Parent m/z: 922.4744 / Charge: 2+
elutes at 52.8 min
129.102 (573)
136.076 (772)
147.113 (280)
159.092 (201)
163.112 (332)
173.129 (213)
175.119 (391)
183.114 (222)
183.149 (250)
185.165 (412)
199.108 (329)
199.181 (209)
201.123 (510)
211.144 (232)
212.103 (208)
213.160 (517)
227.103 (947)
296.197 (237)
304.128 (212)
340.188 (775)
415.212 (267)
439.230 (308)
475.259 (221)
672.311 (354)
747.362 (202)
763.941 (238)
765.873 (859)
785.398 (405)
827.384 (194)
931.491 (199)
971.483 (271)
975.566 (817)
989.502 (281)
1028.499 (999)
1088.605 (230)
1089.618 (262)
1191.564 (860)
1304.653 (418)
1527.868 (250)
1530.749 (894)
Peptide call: ISIPELYGWIEQHMK
Probability correct: 99%
Modified residues: none; Elemental formula: C86H130N20O23S; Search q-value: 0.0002
Matched peaks:
m/z 1028.499: y_8
m/z 227.103: internal PE
m/z 1530.749: y_12
m/z 1191.564: y_9
m/z 765.873: y_12++
m/z 340.188: internal IPE
m/z 136.076: imm(Y)
m/z 129.102: y_1-H2O
m/z 201.123: b_2
m/z 1304.653: y_10
m/z 785.398: y_6
m/z 672.311: y_5
m/z 199.108: internal PE-CO
m/z 147.113: y_1
m/z 971.483: y_7
m/z 415.212: y_3
m/z 183.149: internal IP-CO
m/z 296.197: b_3-H2O
m/z 211.144: internal IP
m/z 183.114: b_2-H2O
m/z 173.129: a_2
m/z 159.092: imm(W)

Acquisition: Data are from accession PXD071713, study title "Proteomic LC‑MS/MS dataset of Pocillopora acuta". Sample origin: Pocillopora acuta. Conditions of this sample: material: whole larvae (pool of 10); time: stage 4 settler. The protease here was trypsin. Acquisition: HCD on Q Exactive HF.